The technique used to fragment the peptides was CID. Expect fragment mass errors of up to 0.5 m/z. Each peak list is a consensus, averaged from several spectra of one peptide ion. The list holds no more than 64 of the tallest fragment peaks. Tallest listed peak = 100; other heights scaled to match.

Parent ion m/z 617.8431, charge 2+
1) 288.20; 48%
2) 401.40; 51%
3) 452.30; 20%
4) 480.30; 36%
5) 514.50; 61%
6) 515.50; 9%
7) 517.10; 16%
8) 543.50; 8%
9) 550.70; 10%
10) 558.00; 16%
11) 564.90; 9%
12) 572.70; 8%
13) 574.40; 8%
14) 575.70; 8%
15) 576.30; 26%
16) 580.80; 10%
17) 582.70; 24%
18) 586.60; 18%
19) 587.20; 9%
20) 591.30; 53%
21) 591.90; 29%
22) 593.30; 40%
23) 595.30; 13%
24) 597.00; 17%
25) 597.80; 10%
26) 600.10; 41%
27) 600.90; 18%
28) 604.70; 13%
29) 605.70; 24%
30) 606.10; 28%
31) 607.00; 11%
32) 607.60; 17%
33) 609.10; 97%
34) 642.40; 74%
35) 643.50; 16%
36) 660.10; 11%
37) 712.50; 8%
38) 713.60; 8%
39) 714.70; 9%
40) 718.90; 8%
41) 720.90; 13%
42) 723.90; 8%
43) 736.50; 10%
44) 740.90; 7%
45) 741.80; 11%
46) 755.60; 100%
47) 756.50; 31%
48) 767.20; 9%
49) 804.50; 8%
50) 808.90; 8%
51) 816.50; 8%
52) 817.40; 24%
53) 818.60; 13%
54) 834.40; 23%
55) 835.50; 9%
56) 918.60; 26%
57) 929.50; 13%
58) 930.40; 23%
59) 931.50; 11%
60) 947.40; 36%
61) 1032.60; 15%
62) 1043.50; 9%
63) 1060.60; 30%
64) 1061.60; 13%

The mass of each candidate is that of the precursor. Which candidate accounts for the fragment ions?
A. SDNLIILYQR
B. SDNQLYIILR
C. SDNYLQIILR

Candidate C, SDNYLQIILR.

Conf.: 99%
Fragment ions: 288.20 y2, 401.40 y3, 452.30 a4, 480.30 b4, 514.50 y4, 515.50 y4 13C, 517.10 y8++, 574.40 y9++, 576.30 b5-NH3, 593.30 b5, 609.10 precursor-H2O++, 642.40 y5, 643.50 y5 13C, 755.60 y6, 756.50 y6 13C, 816.50 b7-H2O, 817.40 b7-NH3, 818.60 b7-NH3 13C, 834.40 b7, 835.50 b7 13C, 918.60 y7, 929.50 b8-H2O, 930.40 b8-NH3, 931.50 b8-NH3 13C, 947.40 b8, 1032.60 y8, 1043.50 b9-NH3, 1060.60 b9, 1061.60 b9 13C